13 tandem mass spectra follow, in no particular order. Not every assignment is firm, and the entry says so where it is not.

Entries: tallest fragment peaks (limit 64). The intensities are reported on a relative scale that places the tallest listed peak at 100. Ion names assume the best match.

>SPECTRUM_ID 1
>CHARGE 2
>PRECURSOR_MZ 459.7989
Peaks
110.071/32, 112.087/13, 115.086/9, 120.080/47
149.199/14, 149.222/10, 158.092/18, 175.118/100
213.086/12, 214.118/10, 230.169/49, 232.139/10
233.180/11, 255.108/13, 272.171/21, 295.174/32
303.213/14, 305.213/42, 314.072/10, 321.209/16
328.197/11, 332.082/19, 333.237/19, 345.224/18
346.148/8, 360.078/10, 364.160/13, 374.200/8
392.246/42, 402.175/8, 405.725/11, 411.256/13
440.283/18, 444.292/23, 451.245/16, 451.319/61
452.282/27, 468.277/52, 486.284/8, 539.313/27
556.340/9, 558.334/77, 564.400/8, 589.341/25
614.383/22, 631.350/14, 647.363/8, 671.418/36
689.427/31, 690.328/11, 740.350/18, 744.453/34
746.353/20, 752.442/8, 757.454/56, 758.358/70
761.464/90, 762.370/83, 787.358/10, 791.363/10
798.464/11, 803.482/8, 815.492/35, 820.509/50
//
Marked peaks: nothing assigned
Sequences that fit: not identified

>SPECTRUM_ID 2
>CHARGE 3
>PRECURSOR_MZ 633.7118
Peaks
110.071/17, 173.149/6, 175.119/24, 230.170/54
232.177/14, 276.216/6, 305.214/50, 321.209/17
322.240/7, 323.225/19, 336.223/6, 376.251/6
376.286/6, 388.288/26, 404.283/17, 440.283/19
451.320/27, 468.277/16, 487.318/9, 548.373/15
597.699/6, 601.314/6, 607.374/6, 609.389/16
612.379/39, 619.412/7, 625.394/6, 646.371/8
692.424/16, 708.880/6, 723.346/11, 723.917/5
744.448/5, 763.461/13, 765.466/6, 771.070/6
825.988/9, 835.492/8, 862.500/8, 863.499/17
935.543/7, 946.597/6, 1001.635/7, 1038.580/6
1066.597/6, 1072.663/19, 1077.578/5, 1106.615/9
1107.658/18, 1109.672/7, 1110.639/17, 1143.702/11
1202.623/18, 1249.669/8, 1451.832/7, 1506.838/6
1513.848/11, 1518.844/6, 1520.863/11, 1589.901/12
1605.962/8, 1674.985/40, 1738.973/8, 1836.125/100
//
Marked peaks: 305.214 intact tag | 440.283 a1 | 451.320 y1 | 468.277 b1 | 609.389 y3 | 612.379 prec-CH4SO^3 | 692.424 y4-CH4SO | 763.461 y5-CH4SO | 935.543 y7-CH4SO | 1001.635 b3 | 1072.663 b4 | 1143.702 b5
Sequences that fit:
* [TMTpro]-YK[TMTpro]TAAM[Oxidation]ASK[TMTpro] - 80%

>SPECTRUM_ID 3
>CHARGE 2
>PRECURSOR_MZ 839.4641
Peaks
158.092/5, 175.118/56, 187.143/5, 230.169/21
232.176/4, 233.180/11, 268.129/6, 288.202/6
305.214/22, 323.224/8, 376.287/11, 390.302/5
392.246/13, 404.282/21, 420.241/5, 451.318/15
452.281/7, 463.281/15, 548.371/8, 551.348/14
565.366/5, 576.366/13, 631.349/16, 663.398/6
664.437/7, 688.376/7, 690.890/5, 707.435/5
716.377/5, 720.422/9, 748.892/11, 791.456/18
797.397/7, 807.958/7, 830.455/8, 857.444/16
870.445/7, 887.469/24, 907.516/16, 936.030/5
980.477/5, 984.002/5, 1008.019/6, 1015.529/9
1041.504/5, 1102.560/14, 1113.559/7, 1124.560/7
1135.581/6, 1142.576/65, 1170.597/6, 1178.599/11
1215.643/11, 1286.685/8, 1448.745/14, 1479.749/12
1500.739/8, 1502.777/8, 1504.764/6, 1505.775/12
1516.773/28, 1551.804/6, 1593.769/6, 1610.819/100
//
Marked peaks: 158.092 y1-NH3 | 175.118 y1 | 288.202 y2 | 305.214 intact tag | 392.246 b1 | 463.281 b2 | 548.371 a3 | 576.366 b3 | 663.398 b4 | 716.377 y7-NH3 | 720.422 b5 | 791.456 b6 | 830.455 prec-H2O^2 | 870.445 y9-NH3 | 887.469 y9 | 1015.529 y11 | 1102.560 y12 | 1215.643 y13 | 1286.685 y14
Sequences that fit:
* [TMTpro]-SALSGAPGGPAGYLR - 95%
Calculated monoisotopic mass: 1676.9171 Da
Intensity explained: 31%
Protein match: Pyruvate kinase PKLR (Pklr, P53657)
Order not shown by the fragments: P7-Y13

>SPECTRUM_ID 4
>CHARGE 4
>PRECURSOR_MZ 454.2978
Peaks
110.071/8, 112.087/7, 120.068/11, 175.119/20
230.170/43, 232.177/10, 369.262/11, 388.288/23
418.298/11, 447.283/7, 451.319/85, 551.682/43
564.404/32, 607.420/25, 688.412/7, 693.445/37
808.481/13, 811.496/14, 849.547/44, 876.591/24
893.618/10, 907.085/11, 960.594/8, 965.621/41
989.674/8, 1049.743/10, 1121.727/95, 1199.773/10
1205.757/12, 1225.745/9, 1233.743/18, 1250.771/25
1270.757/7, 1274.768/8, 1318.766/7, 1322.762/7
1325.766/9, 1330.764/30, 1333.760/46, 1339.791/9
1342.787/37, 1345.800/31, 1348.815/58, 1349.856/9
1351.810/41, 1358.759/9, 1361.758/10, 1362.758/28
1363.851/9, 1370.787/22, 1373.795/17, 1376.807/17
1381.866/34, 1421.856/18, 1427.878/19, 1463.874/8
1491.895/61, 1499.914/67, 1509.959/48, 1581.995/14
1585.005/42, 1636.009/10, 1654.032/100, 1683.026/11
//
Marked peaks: 112.087 immonium R-NH3 | 369.262 b1^2 | 451.319 y1 | 564.404 y2 | 693.445 y3 | 876.591 b2-NH3 | 893.618 b2 | 989.674 b3-NH3 | 1121.727 b4 | 1233.743 b5-NH3 | 1250.771 b5 | 1363.851 b6
Sequences that fit:
* [TMTpro]-K[TMTpro]RLDELK[TMTpro] - 90%
Calculated monoisotopic mass: 1813.1607 Da
Intensity explained: 23%
Protein match: ATP synthase F(0) complex subunit e, mitochondrial (Atp5me, Q06185)
Order not shown by the fragments: L3-D4

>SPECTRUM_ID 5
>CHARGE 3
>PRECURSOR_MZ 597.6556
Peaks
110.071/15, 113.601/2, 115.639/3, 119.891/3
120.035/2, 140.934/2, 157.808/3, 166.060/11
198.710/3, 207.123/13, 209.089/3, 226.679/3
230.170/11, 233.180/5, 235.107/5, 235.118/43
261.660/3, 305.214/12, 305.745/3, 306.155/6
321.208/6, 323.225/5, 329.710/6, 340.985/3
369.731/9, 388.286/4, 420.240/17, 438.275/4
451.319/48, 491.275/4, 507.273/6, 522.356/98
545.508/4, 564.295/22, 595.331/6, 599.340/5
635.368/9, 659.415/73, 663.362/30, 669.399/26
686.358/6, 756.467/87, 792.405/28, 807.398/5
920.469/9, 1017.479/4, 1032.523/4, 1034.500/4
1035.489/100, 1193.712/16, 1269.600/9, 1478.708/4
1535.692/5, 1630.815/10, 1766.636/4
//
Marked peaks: nothing assigned
Sequences that fit: unassigned

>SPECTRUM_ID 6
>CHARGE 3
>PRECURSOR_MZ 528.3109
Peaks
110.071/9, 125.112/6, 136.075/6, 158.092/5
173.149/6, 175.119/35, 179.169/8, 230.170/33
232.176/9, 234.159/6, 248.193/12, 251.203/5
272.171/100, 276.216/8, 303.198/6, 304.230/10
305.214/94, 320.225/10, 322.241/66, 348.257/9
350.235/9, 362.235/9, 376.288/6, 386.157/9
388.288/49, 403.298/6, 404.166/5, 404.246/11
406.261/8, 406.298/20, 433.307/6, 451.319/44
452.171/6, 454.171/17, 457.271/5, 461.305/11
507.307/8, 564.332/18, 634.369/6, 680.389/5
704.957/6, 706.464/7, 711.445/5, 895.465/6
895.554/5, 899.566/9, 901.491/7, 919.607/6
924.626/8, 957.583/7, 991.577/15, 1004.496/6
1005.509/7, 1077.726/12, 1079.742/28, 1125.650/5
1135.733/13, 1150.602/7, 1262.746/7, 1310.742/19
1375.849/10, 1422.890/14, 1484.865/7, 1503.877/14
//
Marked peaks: nothing assigned
Sequences that fit: unknown

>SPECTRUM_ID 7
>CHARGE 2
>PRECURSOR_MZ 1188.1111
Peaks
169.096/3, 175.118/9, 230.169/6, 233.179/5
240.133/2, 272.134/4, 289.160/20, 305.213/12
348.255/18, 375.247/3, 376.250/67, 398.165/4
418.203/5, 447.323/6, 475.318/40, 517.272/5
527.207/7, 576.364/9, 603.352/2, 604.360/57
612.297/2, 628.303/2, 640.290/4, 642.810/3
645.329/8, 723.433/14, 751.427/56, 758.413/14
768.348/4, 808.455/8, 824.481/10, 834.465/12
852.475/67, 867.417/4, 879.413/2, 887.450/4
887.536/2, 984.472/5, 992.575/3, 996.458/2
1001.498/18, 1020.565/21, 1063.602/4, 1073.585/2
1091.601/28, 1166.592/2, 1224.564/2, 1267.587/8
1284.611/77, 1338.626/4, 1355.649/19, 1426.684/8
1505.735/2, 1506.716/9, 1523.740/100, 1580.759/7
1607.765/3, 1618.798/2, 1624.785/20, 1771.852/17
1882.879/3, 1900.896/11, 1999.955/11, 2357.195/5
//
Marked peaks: nothing assigned
Sequences that fit: unknown

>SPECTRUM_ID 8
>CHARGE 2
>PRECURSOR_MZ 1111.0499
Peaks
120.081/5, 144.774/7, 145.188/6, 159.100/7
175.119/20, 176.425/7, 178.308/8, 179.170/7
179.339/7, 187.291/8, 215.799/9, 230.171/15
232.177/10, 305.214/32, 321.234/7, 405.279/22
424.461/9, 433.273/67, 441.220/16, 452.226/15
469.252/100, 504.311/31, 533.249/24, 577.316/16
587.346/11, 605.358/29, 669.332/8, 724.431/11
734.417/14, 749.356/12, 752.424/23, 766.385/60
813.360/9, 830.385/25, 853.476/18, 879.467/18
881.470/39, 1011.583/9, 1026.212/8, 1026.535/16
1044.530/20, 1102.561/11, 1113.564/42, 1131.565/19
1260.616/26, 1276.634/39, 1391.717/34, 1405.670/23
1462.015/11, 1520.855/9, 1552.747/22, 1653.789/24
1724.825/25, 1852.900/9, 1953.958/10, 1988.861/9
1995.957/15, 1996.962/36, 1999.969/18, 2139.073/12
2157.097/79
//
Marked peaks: nothing assigned
Sequences that fit: no reliable match

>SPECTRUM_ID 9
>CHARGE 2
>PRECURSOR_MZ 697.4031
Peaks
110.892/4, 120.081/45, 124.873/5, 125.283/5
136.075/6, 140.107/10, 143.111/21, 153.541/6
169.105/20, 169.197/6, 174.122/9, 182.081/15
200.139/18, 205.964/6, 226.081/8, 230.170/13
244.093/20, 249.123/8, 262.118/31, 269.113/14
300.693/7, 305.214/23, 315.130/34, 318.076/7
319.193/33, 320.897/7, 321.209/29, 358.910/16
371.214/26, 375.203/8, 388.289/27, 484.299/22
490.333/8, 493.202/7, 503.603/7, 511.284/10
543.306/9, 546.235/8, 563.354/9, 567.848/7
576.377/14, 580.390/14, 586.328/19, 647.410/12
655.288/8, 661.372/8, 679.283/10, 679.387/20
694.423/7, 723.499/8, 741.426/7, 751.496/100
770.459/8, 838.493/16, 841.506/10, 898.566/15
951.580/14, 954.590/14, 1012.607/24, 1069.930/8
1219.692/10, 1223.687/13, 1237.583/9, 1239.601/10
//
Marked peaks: nothing assigned
Sequences that fit: unassigned

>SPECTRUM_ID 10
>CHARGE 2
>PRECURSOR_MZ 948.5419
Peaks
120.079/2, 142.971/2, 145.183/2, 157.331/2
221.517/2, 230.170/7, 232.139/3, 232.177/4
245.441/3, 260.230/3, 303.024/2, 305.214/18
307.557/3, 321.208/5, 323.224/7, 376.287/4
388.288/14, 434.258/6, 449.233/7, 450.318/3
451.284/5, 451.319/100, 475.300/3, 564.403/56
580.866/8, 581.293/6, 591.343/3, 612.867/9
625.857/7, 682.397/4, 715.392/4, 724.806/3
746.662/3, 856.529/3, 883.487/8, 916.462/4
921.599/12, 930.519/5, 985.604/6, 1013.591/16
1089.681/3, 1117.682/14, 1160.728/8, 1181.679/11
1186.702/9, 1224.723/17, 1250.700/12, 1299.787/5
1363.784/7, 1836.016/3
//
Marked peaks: 305.214 intact tag | 434.258 b1 | 451.319 y1 | 581.293 b2 | 883.487 y5 | 985.604 a3 | 1013.591 b3
Sequences that fit:
* [TMTpro]-EM[Oxidation]K[TMTpro]GM[Oxidation]EVK[TMTpro] - 35%

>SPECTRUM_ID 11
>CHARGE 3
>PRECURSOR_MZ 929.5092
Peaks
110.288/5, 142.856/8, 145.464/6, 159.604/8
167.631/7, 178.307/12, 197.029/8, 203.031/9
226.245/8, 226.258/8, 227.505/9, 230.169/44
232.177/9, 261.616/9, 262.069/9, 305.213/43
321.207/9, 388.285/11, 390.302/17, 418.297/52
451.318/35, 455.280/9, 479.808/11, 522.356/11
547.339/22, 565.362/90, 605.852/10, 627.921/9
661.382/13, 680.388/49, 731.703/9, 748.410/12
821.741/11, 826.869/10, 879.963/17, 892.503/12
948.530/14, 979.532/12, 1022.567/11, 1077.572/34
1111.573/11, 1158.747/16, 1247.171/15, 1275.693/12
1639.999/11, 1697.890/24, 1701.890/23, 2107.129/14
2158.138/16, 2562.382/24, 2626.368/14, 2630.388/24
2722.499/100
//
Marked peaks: nothing assigned
Sequences that fit: unidentified

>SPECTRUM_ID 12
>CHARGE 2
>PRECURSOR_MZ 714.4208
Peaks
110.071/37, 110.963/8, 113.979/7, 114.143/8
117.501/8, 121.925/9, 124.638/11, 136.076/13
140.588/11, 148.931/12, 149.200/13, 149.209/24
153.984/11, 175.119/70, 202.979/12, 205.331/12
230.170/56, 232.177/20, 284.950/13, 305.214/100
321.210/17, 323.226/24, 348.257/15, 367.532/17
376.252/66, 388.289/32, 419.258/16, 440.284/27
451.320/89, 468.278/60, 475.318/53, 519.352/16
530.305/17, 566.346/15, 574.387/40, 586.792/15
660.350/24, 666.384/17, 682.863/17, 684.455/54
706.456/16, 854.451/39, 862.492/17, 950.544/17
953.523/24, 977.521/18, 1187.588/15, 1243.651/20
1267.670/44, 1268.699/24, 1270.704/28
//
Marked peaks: 305.214 intact tag | 348.257 a1 | 376.252 b1 | 451.320 y1 | 475.318 b2 | 566.346 y2 | 574.387 b3 | 854.451 y5 | 862.492 b6 | 953.523 y6 | 977.521 b7
Sequences that fit:
* [TMTpro]-AVVSSNDK[TMTpro] - 60%

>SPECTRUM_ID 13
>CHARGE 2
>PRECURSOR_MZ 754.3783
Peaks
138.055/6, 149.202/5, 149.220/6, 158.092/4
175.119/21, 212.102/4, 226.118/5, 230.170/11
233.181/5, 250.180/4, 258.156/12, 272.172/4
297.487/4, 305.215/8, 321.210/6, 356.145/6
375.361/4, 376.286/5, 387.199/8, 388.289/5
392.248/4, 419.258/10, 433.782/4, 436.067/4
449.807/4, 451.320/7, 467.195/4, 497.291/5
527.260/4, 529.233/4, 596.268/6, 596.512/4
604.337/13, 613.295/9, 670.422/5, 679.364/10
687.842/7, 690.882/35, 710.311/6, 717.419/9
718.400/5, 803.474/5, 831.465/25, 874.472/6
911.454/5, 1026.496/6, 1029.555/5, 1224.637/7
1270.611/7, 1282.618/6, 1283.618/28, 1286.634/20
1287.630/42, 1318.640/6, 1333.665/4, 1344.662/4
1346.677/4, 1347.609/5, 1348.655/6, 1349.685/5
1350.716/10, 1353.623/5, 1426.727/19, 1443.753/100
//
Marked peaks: nothing assigned
Sequences that fit: unknown

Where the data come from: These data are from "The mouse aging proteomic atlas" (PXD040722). Species of origin: Mus musculus. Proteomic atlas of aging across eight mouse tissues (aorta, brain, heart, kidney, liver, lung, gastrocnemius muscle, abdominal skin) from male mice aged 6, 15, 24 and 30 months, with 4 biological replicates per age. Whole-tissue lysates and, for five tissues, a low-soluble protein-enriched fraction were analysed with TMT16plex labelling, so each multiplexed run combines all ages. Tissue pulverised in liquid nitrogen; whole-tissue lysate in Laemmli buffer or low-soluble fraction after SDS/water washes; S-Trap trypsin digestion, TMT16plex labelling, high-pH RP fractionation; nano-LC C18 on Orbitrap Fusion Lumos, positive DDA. The enzyme used for digestion was trypsin. Spectra were acquired on Orbitrap Fusion Lumos.